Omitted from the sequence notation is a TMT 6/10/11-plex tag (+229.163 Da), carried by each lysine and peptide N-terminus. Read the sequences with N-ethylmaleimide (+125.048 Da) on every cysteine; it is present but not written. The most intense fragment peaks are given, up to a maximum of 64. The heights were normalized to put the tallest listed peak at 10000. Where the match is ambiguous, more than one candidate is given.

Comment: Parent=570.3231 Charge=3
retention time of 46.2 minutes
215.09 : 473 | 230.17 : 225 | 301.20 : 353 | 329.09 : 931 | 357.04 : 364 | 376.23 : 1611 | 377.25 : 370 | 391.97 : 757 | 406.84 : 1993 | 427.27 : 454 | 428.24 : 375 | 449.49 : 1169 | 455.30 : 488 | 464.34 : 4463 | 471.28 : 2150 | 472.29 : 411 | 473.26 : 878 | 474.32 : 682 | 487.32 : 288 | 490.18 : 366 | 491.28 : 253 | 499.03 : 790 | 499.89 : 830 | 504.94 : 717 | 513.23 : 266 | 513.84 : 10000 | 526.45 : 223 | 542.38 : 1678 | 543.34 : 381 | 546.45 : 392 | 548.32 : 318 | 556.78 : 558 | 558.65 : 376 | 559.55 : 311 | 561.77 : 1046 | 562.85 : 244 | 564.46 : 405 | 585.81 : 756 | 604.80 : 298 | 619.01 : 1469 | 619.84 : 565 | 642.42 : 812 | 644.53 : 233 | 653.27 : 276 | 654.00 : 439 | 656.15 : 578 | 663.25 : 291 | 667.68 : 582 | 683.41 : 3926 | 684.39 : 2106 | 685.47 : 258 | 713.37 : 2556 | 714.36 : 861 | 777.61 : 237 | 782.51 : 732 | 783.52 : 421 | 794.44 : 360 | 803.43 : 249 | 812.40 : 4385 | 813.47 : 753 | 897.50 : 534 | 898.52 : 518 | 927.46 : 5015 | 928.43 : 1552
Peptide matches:
1) AEGPEVDVN[Ammonia-loss]LPK - 75%
2) anything else - 25%
Assigned peaks: 376.23 = y1 +K, 473.26 = y2 +P, 683.41 = y4 +N[Ammonia-loss]L, 782.51 = y5 +V, 897.50 = y6 +D, 449.49 = y6++, 301.20 = b1 +A, 487.32 = b3 +EG, 713.37 = b5 +PE, 812.40 = b6 +V, 406.84 = b6++, 927.46 = b7 +D, 464.34 = b7++, 513.84 = b8++ +V, 619.01 = b10++ +N[Ammonia-loss]L, 794.44 = b6-H2O, 377.25 = y1 13C, 684.39 = y4 13C, 714.36 = b5 13C, 783.52 = y5 13C, 813.47 = b6 13C, 928.43 = b7 13C

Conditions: Sampled organism(s): Mus musculus. Cleaved with trypsin. Tandem mass spectra were obtained on LTQ Orbitrap Velos by means of CID fragmentation. Low-resolution MS/MS; allow 0.5 m/z on fragment masses.